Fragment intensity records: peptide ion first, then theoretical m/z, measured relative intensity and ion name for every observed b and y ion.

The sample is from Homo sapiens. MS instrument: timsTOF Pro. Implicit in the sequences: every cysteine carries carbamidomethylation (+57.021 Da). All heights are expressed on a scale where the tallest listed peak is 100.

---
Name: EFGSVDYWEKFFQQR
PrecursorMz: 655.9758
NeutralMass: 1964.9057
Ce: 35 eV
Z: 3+
MZ: [427.238, 578.305, 666.330, 723.844, 725.373, 773.378, 845.405, 853.468, 982.510, 984.410, 1168.590, 1331.653]
intensity: [100, 68, 74, 90, 44, 91, 95, 41, 44, 39, 7, 41]
assignment: ["y6^2+", "y4", "y9^2+", "y10^2+", "y5", "y11^2+", "y13^2+", "y6", "y7", "b8", "y8", "y9"]

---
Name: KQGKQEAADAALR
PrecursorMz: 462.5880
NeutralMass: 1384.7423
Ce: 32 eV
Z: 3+
MZ: [430.277, 545.304, 687.378, 816.421, 944.480]
intensity: [51, 100, 67, 45, 21]
assignment: ["y4", "y5", "y7", "y8", "y9"]

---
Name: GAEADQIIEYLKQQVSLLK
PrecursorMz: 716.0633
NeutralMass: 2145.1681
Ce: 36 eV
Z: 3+
MZ: [258.108, 329.146, 460.313, 472.300, 528.842, 572.231, 610.374, 674.895, 687.440, 731.437, 787.979, 815.499, 909.522, 943.594, 945.041, 1009.562, 1056.678, 1219.741, 1348.783]
intensity: [83, 64, 75, 81, 69, 57, 88, 64, 37, 82, 78, 45, 29, 70, 100, 59, 55, 45, 45]
assignment: ["b3", "b4", "y4", "y8^2+", "y9^2+", "b6", "y10^2+", "y11^2+", "y6", "y12^2+", "y13^2+", "y7", "y15^2+", "y8", "y16^2+", "y17^2+", "y9", "y10", "y11"]

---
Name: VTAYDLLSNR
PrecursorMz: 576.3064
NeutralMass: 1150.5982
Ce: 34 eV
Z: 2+
MZ: [289.162, 376.194, 489.278, 602.362, 717.389, 863.451, 880.452, 951.489, 1052.537]
intensity: [33, 25, 33, 100, 46, 29, 27, 74, 34]
assignment: ["y2", "y3", "y4", "y5", "y6", "b8", "y7", "y8", "y9"]

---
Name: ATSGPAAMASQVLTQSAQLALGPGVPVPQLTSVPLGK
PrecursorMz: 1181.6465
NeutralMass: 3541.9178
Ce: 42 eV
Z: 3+
MZ: [414.271, 556.273, 600.372, 687.313, 701.419, 744.943, 758.350, 773.454, 814.503, 942.562, 973.441, 1039.615, 1072.509, 1138.683, 1235.736]
intensity: [100, 33, 28, 74, 39, 99, 68, 92, 56, 53, 24, 44, 53, 17, 53]
assignment: ["y4", "b7", "y6", "b8", "y7", "y15^2+", "b9", "y16^2+", "y8", "y9", "b11", "y10", "b12", "y11", "y12"]